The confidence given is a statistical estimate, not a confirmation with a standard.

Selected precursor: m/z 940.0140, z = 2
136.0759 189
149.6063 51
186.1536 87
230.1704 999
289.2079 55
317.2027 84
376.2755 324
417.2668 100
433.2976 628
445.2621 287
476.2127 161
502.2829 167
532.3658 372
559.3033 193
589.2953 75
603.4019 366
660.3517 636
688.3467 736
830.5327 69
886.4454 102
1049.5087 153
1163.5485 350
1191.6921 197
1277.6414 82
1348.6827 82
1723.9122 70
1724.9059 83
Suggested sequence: [TMT6plex]-SQGGEPTYNIAVGK[TMT6plex], 0.99
Calculated monoisotopic mass: 1878.0253 Da; Precursor error: -6.3 ppm; Bonds covered: 12 of 13; Source protein: Profilin (pfn2b, A0A0R4IPL1); Protein positions: 92-105; Organism: Danio rerio; Precursor neutral mass: 1878.013 Da
Peak labels: 376.2755 -> y1; 433.2976 -> y2; 532.3658 -> y3; 603.4019 -> y4; 830.5327 -> y6; 1191.6921 -> y9; 317.2027 -> b1; 445.2621 -> b2; 502.2829 -> b3; 559.3033 -> b4; 688.3467 -> b5; 886.4454 -> b7; 1049.5087 -> b8; 1163.5485 -> b9; 289.2079 -> a1; 417.2668 -> a2; 660.3517 -> a5; 476.2127 -> int(PTYN); 589.2953 -> int(PTYNI); 136.0759 -> imm. Y; 230.1704 -> tag ion

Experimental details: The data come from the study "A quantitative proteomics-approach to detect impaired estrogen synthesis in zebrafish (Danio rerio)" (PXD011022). This one is from Danio rerio. Sample details: material: testis; time: 21 days exposure. The protease used was trypsin. Note that the instrument was Q Exactive.